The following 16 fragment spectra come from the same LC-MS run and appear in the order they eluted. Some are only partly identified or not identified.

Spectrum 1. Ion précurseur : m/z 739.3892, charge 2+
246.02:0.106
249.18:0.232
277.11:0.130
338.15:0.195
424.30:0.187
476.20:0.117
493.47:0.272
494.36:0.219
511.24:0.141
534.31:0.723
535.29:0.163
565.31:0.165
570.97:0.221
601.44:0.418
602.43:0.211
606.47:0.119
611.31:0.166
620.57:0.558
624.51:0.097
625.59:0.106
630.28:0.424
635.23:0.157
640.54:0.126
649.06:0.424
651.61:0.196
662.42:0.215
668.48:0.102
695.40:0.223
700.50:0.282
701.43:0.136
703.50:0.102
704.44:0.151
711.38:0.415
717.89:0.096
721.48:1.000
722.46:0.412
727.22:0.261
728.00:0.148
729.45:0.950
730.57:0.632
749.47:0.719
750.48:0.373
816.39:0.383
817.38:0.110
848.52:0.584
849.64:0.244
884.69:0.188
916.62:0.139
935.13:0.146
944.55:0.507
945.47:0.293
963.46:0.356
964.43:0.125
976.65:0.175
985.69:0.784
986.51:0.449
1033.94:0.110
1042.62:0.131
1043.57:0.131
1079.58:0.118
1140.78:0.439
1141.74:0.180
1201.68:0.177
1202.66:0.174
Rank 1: YISEHVSKPVVGY (prob. 99%)
Peak annotations:
338.15 → y3
534.31 → y5
662.42 → y6
749.47 → y7
848.52 → y8
985.69 → y9
1201.68 → y11
601.44 → y11++
277.11 → b2
630.28 → b5
729.45 → b6
816.39 → b7
944.55 → b8
1140.78 → b10
570.97 → b10++
620.57 → b11++
711.38 → b6-H2O
249.18 → a2
493.47 → y9++ or b4
649.06 → b12++ or y12-H2O++
535.29 → y5 isotope
750.48 → y7 isotope
817.38 → b7 isotope
849.64 → y8 isotope
945.47 → b8 isotope
986.51 → y9 isotope
1141.74 → b10 isotope

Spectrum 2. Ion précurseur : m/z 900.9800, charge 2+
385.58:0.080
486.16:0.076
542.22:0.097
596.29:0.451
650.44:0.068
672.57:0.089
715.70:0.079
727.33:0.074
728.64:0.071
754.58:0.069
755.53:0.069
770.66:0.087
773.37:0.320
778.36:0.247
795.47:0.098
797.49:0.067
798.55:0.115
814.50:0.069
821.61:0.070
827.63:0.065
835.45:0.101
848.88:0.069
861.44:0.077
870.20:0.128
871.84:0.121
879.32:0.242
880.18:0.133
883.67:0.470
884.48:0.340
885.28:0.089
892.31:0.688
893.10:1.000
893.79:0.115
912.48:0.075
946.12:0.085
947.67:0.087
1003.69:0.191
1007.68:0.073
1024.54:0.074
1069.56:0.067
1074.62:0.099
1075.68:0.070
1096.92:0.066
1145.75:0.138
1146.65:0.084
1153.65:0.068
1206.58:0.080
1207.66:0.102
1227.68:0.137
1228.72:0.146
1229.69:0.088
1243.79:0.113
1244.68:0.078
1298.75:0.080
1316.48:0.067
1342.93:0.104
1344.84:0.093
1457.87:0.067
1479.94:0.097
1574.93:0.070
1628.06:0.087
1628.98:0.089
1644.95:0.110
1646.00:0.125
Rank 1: RATGAAQAAGGLAMATGLGR (prob. 99%)
Peak annotations:
1003.69 → y11
1074.62 → y12
1145.75 → y13
1344.84 → y15
1644.95 → y19
798.55 → b9
912.48 → b11
1227.68 → b14
1298.75 → b15
1007.68 → b12-H2O
827.63 → a10
892.31 → precursor-H2O++
1075.68 → y12 isotope
1146.65 → y13 isotope
1646.00 → y19 isotope

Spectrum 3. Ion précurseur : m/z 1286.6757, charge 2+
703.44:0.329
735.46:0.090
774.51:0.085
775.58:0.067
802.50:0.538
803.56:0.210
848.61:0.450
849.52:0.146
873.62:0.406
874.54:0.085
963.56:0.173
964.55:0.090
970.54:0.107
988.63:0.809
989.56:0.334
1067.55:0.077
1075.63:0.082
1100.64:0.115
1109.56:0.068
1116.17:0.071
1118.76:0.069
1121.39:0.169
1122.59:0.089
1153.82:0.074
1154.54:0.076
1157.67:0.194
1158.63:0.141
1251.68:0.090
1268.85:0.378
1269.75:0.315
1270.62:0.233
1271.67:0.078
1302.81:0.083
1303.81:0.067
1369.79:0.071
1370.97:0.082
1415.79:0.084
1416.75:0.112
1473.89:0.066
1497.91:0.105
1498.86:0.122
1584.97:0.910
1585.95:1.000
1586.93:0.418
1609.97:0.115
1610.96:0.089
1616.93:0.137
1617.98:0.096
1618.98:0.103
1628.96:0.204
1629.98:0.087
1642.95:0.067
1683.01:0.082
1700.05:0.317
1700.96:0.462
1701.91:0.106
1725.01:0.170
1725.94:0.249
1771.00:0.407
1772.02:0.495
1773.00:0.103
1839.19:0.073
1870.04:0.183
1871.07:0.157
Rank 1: GPIAQVHVAN[Deamidated]SGAVLGHDLGATTMVR (prob. 90%)
Peak annotations:
735.46 → y7
848.61 → y8
963.56 → y9
1100.64 → y10
1157.67 → y11
1369.79 → y13
1497.91 → y15
1584.97 → y16
1700.05 → y17
1771.00 → y18
1870.04 → y19
703.44 → b7
802.50 → b8
873.62 → b9
988.63 → b10
1075.63 → b11
1302.81 → b14
1415.79 → b15
1609.97 → b17
1725.01 → b18
1683.01 → y17-NH3
970.54 → b10-H2O
774.51 → a8
803.56 → b8 isotope
849.52 → y8 isotope
874.54 → b9 isotope
964.55 → y9 isotope
989.56 → b10 isotope
1158.63 → y11 isotope
1303.81 → b14 isotope
1498.86 → y15 isotope
1585.95 → y16 isotope
1610.96 → b17 isotope
1772.02 → y18 isotope
1871.07 → y19 isotope

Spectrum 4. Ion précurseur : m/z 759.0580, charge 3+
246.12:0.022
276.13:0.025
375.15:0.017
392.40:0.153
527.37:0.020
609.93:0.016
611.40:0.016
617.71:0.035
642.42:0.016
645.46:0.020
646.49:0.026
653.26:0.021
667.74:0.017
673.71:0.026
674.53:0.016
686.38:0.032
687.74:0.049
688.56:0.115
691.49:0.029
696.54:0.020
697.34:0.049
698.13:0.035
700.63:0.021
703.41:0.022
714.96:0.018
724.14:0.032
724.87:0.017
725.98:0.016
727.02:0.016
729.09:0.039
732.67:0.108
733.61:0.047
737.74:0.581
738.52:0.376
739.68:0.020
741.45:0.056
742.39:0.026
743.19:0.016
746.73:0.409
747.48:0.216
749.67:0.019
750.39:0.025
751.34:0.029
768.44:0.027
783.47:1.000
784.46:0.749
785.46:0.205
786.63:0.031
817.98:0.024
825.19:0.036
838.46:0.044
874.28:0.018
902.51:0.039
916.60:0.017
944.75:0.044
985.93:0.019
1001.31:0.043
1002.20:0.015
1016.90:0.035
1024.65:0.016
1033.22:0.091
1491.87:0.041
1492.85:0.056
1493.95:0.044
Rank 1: unassigned

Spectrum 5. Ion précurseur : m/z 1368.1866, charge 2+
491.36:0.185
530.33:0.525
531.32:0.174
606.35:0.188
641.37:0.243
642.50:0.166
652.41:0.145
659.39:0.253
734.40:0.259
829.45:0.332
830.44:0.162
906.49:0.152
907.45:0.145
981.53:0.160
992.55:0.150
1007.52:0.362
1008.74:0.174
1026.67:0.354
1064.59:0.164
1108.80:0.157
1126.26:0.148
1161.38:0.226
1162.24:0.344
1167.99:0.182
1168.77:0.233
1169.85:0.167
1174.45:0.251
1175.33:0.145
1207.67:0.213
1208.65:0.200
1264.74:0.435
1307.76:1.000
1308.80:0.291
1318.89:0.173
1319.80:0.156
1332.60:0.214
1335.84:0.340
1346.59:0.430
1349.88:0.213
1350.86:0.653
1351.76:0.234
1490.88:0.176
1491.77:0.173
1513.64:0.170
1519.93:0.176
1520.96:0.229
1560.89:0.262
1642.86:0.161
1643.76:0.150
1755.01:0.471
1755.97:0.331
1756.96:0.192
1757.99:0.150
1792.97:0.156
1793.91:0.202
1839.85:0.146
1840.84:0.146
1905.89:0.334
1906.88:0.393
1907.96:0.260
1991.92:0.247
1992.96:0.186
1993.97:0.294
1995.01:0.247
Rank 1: AGIEVTVASNSGEAIQTVTGDKDWASK isolated at M+1 (prob. 85%)
Peak annotations:
491.36 → y4
606.35 → y5
734.40 → y6
906.49 → y8
1007.52 → y9
1207.67 → y11
1335.84 → y12
1519.93 → y14
1792.97 → y17
1906.88 → y18
1993.97 → y19
652.41 → b7-H2O
1208.65 → y11 isotope
1793.91 → y17 isotope
1907.96 → y18 isotope
1995.01 → y19 isotope

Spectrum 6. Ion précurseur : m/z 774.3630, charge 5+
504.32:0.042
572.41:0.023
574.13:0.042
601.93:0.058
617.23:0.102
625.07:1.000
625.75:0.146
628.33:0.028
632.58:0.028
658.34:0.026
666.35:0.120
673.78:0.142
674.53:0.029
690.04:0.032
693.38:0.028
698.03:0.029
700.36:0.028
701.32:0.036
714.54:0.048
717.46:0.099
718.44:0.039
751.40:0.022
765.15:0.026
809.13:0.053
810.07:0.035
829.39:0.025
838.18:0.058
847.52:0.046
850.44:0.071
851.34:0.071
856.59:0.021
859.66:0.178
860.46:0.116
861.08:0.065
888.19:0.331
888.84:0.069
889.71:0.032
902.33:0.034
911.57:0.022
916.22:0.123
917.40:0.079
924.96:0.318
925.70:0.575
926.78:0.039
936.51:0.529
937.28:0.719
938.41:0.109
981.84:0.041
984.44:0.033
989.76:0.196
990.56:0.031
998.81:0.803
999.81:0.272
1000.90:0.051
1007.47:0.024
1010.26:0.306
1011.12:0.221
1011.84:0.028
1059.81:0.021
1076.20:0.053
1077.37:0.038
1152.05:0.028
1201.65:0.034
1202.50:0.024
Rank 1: GGLFHTSGHLPYYADTMFPPMLADEERDAEGNVTK isolated at M+1 (prob. 80%)
Peak annotations:
888.19 → y16++
936.51 → y17++
1010.26 → y18++
673.78 → y18+++
1007.47 → b10
859.66 → b16++
924.96 → b17++
617.23 → b17+++
998.81 → b18++
666.35 → b18+++
717.46 → y13++ or y19+++

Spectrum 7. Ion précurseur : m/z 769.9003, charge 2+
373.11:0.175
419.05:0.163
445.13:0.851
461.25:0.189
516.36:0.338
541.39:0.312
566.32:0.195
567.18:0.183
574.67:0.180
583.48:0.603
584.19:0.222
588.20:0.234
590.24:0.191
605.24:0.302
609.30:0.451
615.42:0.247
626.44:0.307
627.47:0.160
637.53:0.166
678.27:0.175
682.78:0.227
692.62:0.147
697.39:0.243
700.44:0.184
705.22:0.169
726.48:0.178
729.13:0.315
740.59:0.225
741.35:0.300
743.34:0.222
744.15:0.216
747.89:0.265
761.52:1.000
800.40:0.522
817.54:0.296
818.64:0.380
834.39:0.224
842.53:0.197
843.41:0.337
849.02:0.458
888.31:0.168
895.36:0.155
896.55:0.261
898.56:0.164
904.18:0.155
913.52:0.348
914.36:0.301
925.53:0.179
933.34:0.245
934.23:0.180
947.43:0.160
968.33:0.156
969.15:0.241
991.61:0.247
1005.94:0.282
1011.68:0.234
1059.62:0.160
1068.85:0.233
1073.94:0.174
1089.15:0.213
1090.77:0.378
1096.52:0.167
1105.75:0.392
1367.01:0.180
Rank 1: MLESMIHAPRPTR (prob. 99%)
Peak annotations:
373.11 → y3
626.44 → y5
697.39 → y6
834.39 → y7
947.43 → y8
583.48 → y10++
461.25 → b4
705.22 → b6
842.53 → b7
913.52 → b8
817.54 → y7-NH3
895.36 → b8-H2O
627.47 → y5 isotope

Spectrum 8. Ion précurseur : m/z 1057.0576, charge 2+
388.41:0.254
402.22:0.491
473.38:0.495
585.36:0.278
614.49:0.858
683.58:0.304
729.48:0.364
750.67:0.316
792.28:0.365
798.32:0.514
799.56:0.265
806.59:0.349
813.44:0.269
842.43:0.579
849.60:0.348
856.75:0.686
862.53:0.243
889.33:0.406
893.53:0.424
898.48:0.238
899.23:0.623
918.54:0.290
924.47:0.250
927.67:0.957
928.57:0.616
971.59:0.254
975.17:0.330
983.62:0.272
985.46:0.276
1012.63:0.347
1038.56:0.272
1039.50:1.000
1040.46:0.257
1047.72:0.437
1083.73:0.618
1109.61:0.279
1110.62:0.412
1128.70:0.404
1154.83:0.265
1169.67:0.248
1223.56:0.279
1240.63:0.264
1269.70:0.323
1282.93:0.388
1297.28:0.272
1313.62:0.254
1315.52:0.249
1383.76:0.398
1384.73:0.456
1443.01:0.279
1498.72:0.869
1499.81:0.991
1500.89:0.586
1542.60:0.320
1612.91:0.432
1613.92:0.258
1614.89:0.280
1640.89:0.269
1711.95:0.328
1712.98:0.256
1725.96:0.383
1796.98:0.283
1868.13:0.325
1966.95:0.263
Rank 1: EGLN[Deamidated]ATMLQAGVAGNVIAPSAK (prob. 80%)
Peak annotations:
402.22 → y4
473.38 → y5
856.75 → y9
927.67 → y10
1083.73 → y12
1154.83 → y13
1282.93 → y14
1640.89 → b17
1711.95 → b18
1966.95 → b21
1796.98 → y19-NH3
983.62 → y21-H2O++
813.44 → b8-H2O
1012.63 → b10-H2O
1169.67 → b12-NH3
1240.63 → b13-NH3
928.57 → y10 isotope
1712.98 → b18 isotope

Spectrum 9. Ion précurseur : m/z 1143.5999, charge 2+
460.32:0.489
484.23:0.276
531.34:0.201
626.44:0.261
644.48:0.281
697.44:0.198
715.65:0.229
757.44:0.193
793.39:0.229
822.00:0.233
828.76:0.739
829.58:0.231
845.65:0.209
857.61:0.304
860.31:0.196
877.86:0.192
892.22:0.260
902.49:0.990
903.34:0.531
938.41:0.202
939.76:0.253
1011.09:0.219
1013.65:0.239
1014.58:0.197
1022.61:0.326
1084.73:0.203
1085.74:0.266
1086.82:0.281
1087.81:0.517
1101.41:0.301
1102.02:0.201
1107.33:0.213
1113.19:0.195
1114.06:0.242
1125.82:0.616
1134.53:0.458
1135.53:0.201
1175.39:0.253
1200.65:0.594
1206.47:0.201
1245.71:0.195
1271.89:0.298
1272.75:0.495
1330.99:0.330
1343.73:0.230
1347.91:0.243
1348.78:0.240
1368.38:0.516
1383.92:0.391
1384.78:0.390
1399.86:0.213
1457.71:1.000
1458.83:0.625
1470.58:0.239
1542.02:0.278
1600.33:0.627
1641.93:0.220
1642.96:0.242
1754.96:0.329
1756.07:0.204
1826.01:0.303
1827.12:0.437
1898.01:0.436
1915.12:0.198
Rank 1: IEVSSRDDQAVAADALLAAIEK isolated at M+1 (prob. 35%); alternatively IEVSSRDDQ[Deamidated]AVAADALLAAIEK (prob. 30%)
The 1 Da shift has two readings: isotope or deamidation.
Peak annotations for the leading candidate:
460.32 → y4
531.34 → y5
644.48 → y6
757.44 → y7
828.76 → y8
1085.74 → y11
1383.92 → y14
1086.82 → y21++
902.49 → b8
1200.65 → b11
1457.71 → b14
1641.93 → b16
1754.96 → b17
1826.01 → b18
626.44 → y6-H2O
1134.53 → precursor-H2O++
829.58 → y8 isotope
903.34 → b8 isotope
1384.78 → y14 isotope
1458.83 → b14 isotope
1642.96 → b16 isotope
1756.07 → b17 isotope

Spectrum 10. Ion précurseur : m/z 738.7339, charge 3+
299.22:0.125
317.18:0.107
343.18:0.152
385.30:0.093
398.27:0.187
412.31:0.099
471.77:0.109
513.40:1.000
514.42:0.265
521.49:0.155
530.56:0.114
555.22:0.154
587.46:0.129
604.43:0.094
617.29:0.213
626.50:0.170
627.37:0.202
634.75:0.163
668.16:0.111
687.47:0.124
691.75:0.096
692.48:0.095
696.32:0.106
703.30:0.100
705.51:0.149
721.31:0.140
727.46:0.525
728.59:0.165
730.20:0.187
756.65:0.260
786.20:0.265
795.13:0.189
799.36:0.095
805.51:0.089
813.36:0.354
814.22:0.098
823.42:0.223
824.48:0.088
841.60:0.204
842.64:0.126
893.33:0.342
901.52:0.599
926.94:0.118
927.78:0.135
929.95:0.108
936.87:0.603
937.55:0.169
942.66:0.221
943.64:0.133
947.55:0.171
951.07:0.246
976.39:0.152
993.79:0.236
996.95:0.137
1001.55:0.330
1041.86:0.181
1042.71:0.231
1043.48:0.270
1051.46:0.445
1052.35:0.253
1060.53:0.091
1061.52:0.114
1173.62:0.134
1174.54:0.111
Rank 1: LN[Deamidated]NSC[Carbamidomethyl]IEDLIVTNTLPIRK (prob. 50%); alternatively LNN[Deamidated]SC[Carbamidomethyl]IEDLIVTNTLPIRK (prob. 45%)
Positional isomers that this scan does not fully resolve.
Peak annotations for the leading candidate:
513.40 → y4
626.50 → y5
727.46 → y6
841.60 → y7
942.66 → y8
521.49 → y9++
634.75 → y11++
756.65 → y13++
813.36 → y14++
893.33 → y15++
936.87 → y16++
993.79 → y17++
1051.46 → y18++
343.18 → b3
703.30 → b6
1060.53 → b9
1173.62 → b10
587.46 → b10++
687.47 → b12++
795.13 → b14++
947.55 → b17-H2O++ or b8
514.42 → y4 isotope
728.59 → y6 isotope
842.64 → y7 isotope
943.64 → y8 isotope
1174.54 → b10 isotope

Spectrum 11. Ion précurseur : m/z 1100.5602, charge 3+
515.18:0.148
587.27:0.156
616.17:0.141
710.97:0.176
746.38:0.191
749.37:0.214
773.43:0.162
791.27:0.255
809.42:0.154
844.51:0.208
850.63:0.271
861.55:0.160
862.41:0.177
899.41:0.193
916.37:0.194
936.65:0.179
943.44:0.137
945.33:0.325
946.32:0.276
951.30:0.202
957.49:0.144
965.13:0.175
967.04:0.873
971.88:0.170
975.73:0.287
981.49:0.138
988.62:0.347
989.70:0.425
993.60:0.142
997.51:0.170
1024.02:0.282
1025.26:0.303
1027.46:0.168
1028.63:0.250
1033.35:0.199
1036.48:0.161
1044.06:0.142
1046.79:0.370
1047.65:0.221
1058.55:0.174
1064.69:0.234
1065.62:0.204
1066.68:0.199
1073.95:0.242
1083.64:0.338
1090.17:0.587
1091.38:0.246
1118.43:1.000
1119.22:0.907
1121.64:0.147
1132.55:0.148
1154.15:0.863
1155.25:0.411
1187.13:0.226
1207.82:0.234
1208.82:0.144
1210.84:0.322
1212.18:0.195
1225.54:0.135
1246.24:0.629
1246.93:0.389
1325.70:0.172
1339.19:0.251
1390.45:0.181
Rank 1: MFVGSTSVAIAGMASC[Carbamidomethyl]PVIVISQ[Deamidated]AATPHPVGDK (prob. 80%)
Peak annotations:
515.18 → y5
749.37 → y7
850.63 → y8
710.97 → y14++
945.33 → y18++
1118.43 → y22++
746.38 → y22+++
1154.15 → y23++
1210.84 → y24++
1246.24 → y25++
1339.19 → y27++
809.42 → b8
993.60 → b10
1064.69 → b11
1046.79 → b21++
1225.54 → b25++
862.41 → b9-H2O
1090.17 → y21++ or b22++
1121.64 → y11 or b12

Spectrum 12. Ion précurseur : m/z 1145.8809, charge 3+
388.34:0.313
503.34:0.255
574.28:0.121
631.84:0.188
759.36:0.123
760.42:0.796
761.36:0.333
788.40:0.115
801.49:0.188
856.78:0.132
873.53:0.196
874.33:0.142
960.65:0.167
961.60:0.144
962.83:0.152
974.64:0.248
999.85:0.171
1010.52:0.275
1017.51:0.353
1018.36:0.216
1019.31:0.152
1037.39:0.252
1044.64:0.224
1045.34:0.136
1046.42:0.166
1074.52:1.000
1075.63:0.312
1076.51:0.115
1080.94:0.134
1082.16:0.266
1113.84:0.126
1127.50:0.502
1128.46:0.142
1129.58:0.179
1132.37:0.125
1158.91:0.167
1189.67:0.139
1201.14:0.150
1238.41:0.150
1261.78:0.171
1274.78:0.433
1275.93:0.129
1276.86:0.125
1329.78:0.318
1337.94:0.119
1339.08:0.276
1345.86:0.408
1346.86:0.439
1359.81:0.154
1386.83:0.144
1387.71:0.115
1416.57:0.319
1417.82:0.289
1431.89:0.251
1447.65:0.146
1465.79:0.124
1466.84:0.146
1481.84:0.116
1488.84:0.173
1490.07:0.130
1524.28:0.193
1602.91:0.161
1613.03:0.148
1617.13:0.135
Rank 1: MQTGVGRPQFSAVLEC[Carbamidomethyl]ADAAAEAGGSIWADGGVR isolated at M+1 (prob. 40%)
Peak annotations:
388.34 → y4
503.34 → y5
760.42 → y7
873.53 → y8
960.65 → y9
1017.51 → y10
1074.52 → y11
1274.78 → y13
1345.86 → y14
1416.57 → y15
1602.91 → y17
1189.67 → b11
1359.81 → b13
801.49 → b15++
974.64 → b18++
1080.94 → b21++
1238.41 → b25++
1466.84 → b29++
1524.28 → b30++
574.28 → y6 or b6
761.36 → y7 isotope
1018.36 → y10 isotope
1075.63 → y11 isotope
1275.93 → y13 isotope

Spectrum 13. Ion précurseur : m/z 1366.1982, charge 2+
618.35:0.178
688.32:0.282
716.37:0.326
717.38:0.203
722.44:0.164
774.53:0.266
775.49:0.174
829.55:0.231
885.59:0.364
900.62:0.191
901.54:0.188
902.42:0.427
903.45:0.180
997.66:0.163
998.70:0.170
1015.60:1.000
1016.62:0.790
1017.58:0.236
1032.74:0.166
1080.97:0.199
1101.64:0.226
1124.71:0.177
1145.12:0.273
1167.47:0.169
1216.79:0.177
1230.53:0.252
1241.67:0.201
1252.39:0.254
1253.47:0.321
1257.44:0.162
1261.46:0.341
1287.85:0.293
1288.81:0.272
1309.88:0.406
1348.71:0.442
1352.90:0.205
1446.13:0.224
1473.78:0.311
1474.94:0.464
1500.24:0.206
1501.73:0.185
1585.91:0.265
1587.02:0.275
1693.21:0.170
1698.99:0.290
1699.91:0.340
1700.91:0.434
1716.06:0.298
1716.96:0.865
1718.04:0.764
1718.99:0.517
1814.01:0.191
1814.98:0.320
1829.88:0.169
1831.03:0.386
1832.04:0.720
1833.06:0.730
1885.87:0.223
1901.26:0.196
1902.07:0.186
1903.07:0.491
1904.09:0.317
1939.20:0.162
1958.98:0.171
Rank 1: IPGMLGFLAN[Deamidated]NEWGSQIQGVN[Deamidated]DLKK (prob. 45%); alternatively IPGMLGFLANN[Deamidated]EWGSQIQGVN[Deamidated]DLKK (prob. 25%); alternatively IPGMLGFLANNEWGSQ[Deamidated]IQGVN[Deamidated]DLKK (prob. 15%)
Positional isomers that this scan does not fully resolve.
Peak annotations for the leading candidate:
618.35 → y5
774.53 → y7
902.42 → y8
1230.53 → y11
1287.85 → y12
1473.78 → y13
1716.96 → y15
1832.04 → y16
1903.07 → y17
1167.47 → y21++
1261.46 → y23++
1309.88 → y24++
716.37 → b7
829.55 → b8
900.62 → b9
1501.73 → b14
1829.88 → b17
1585.91 → y14-NH3
1814.01 → y16-H2O
1885.87 → y17-NH3
1252.39 → y23-H2O++
1241.67 → b12-NH3
688.32 → a7
1101.64 → a11
997.66 → b10-H2O or y9-H2O
998.70 → b10-NH3 or y9-NH3
1015.60 → y9 or b10
1698.99 → b16-H2O or y15-H2O
903.45 → y8 isotope
1288.81 → y12 isotope
1587.02 → y14-NH3 isotope
1718.04 → y15 isotope
1833.06 → y16 isotope
1904.09 → y17 isotope

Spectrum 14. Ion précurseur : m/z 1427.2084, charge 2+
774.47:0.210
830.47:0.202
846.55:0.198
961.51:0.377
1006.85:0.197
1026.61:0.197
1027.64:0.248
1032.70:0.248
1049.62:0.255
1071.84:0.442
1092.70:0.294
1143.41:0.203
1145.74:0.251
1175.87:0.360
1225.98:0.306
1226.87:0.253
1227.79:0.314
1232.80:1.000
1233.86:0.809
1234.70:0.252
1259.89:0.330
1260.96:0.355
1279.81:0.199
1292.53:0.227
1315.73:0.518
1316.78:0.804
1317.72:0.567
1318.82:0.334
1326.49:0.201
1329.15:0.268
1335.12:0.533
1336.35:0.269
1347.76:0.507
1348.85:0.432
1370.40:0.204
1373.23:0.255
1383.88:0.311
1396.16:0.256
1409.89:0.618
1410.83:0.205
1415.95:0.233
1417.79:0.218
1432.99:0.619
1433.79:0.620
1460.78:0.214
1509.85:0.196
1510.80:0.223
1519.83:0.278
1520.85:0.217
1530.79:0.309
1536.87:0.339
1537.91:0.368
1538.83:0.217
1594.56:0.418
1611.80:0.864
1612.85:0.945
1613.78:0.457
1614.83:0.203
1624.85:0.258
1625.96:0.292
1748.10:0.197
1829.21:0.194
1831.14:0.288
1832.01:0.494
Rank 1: DMGLVSQVFDEATLN[Deamidated]SLAGHLAIGHTR (prob. 85%)
Peak annotations:
961.51 → y9
1032.70 → y10
1145.74 → y11
1232.80 → y12
1347.76 → y13
1460.78 → y14
830.47 → b8
1092.70 → b10
1292.53 → b12
1233.86 → y12 isotope
1348.85 → y13 isotope

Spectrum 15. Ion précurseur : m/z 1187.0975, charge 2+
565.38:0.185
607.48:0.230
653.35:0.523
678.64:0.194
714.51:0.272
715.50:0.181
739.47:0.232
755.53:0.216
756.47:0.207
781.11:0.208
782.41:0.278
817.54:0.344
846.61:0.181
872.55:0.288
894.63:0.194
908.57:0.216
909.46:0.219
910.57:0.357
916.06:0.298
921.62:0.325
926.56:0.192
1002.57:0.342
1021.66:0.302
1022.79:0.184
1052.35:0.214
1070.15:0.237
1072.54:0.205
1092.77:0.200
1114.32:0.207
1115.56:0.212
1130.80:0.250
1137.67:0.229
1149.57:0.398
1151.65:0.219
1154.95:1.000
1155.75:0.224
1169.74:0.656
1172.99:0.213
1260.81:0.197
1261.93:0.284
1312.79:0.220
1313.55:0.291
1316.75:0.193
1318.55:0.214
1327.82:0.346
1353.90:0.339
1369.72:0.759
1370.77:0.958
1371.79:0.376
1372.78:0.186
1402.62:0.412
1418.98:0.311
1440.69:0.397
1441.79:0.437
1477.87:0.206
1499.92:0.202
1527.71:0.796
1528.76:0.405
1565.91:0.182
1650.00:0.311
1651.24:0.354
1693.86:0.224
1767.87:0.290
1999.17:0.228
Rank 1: IILGTYALSAGYFDAYYGSAQK isolated at M+1 (prob. 90%)
Peak annotations:
653.35 → y6
1002.57 → y9
1149.57 → y10
1369.72 → y12
1440.69 → y13
1527.71 → y14
1370.77 → b13
755.53 → y14-H2O++
1693.86 → y16-H2O
714.51 → b7-H2O
817.54 → a8
1371.79 → b13 isotope
1441.79 → y13 isotope
1528.76 → y14 isotope

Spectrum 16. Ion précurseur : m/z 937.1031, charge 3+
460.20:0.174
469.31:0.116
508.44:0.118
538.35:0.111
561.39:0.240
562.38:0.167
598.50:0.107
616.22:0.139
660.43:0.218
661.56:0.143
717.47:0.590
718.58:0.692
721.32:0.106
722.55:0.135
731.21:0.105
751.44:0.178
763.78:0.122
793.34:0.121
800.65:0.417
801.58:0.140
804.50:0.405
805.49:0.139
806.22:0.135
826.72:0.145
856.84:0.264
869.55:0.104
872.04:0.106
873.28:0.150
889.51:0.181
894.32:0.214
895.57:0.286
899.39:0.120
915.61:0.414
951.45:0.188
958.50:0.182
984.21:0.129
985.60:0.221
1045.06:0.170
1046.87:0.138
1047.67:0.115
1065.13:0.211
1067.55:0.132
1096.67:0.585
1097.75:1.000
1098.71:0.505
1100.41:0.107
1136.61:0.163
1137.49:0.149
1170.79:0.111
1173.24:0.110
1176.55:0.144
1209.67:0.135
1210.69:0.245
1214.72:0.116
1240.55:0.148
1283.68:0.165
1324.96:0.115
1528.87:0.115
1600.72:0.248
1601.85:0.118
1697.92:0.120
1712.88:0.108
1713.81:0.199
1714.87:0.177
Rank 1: GTYFFDYGNAFMNAIYESGVTEIAK isolated at M+1 (prob. 50%); alternatively GTYFFDYGNAFMN[Deamidated]AIYESGVTEIAK (prob. 30%)
The 1 Da shift has two readings: isotope or deamidation.
Peak annotations for the leading candidate:
460.20 → y4
561.39 → y5
660.43 → y6
717.47 → y7
804.50 → y8
1096.67 → y10
1209.67 → y11
1170.79 → y21++
469.31 → b4
616.22 → b5
731.21 → b6
894.32 → b7
951.45 → b8
1136.61 → b10
1283.68 → b11
800.65 → b14++
1712.88 → b15
856.84 → b15++
805.49 → y8 isotope

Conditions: Taxonomy: Cutibacterium granulosum DSM 20700. Digested with trypsin. The spectra come from Orbitrap Fusion Lumos, and fragmentation was by CID. Fragment masses are of low resolution, good to about 0.5 m/z.